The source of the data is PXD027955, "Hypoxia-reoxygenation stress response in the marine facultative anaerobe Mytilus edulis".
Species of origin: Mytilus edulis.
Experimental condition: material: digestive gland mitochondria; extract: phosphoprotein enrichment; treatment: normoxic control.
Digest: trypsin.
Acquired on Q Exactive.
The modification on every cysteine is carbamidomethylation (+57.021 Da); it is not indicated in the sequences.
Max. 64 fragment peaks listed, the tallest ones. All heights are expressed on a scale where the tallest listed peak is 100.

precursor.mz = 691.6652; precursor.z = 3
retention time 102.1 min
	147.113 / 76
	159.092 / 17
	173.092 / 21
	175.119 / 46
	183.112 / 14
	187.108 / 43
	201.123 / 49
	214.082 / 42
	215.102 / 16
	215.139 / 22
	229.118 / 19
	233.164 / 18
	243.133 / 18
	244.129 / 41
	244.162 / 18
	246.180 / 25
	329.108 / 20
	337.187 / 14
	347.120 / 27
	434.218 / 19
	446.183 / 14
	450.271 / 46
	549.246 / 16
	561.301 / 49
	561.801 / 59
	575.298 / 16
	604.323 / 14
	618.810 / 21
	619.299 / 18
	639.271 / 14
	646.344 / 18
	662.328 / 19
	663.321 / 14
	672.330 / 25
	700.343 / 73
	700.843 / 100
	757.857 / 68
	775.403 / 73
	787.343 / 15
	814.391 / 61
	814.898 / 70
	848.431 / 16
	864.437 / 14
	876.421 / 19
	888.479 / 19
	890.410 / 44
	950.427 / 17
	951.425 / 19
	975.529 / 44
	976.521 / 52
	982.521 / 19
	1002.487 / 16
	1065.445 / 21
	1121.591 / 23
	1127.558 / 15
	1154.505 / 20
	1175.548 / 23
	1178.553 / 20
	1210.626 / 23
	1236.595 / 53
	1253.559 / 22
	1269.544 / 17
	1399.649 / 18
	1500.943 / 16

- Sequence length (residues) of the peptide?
  19 residues in total.

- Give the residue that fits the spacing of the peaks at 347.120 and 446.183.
  Delta = 99.063; match: valine (V) (residue mass 99.068).

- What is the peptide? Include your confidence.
  - GSSDVIDYN[Deamidated]GERTLDGFVK: 0.99

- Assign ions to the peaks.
  y1 at 147.113, b3-H2O at 214.082, y2 at 246.180, b4-H2O at 329.108, b4 at 347.120, b5 at 446.183, y4 at 450.271, y10^2+ at 561.301, y10^2+ iso1 at 561.801, y11^2+ at 618.810, b12-NH3^2+ at 639.271, y12^2+ at 700.343, y12^2+ iso1 at 700.843, y13^2+ at 757.857, y14^2+ at 814.391, y14^2+ iso1 at 814.898, y10 at 1121.591

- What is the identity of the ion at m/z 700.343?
  The identity of the m/z 700.343 peak is y12^2+: the last 12 residues (YNGERTLDGFVK), charge 2+.

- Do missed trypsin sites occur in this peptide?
  1 altogether: after R12.